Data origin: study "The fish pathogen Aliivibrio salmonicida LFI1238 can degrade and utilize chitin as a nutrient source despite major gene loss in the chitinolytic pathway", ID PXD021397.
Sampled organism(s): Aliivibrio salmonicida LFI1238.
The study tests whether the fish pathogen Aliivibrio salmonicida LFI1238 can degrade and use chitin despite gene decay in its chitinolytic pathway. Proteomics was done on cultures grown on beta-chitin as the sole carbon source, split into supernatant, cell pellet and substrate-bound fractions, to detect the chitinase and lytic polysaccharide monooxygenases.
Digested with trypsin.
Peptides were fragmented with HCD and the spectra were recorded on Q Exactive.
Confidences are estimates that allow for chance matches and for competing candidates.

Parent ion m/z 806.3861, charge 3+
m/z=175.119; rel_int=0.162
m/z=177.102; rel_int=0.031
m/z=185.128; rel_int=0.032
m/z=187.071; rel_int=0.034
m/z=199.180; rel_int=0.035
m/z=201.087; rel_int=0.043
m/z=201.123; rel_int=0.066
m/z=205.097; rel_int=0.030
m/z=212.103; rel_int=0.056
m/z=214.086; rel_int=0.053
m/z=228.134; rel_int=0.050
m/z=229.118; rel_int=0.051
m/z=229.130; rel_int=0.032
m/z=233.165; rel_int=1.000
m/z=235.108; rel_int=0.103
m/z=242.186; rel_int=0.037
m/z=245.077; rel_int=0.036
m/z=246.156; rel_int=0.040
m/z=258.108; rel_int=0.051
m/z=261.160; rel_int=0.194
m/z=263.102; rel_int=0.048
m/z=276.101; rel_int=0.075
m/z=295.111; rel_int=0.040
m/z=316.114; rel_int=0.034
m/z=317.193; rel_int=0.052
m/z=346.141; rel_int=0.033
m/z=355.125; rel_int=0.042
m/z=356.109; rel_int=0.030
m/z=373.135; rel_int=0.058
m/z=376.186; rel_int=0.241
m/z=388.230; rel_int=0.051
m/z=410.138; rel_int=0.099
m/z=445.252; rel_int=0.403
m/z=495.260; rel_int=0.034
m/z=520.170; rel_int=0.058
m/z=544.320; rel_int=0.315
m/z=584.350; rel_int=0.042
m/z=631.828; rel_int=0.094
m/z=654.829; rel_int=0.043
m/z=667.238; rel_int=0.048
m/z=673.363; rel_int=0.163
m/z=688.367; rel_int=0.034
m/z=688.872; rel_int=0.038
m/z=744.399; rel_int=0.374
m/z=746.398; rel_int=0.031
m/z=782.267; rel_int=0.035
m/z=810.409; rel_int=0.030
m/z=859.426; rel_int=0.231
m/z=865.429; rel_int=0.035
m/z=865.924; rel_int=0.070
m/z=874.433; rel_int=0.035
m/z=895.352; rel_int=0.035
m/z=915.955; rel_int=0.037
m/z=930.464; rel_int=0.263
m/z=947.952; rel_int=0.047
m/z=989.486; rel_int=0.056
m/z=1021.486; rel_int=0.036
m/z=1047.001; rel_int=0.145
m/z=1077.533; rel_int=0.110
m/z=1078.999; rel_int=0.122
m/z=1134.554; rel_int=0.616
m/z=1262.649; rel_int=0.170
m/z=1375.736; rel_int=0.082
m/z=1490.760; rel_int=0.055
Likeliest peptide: FIDFM(+15.99)QEDLKGFADAEVGAAAR (99%)
Modified residues: oxidation on M5 | Molecular formula: C107H161N27O35S | Calculated monoisotopic mass: 2416.1369 Da | Share of listed intensity explained: 93% | Protein: Membrane protein (VSAL_I1825, B6ENL7) | Location: 103-124 | Neutral mass: 2416.136 Da | Order taken from the database: F1-I2
Annotated peaks:
175.119,y1
246.156,y2
317.193,y3
388.230,y4
445.252,y5
544.320,y6
673.363,y7
744.399,y8
859.426,y9
930.464,y10
1077.533,y11
1134.554,y12
1262.649,y13
631.828,y13++
1375.736,y14
688.367,y14++
1490.760,y15
810.409,y16++
874.433,y17++
947.952,y18++
1021.486,y19++
1078.999,y20++
261.160,b2
376.186,b3
229.130,y2-NH3
865.429,y17-H2O++
865.924,y17-NH3++
915.955,y18-CH4SO++
989.486,y19-CH4SO++
1047.001,y20-CH4SO++
233.165,a2
177.102,GF-CO internal
187.071,AD internal
201.087,AE internal
201.123,ID-CO internal
205.097,GF internal
228.134,VGA internal
229.118,ID internal
235.108,DF-CO internal
242.186,LK internal
245.077,ED internal
258.108,QE internal
263.102,DF internal
276.101,M(+15.99)Q internal
295.111,FM(+15.99) internal
316.114,DAE internal
355.125,QED-H2O internal
373.135,QED internal
410.138,DFM(+15.99) internal
520.170,M(+15.99)QED internal
688.872,y14++ isotope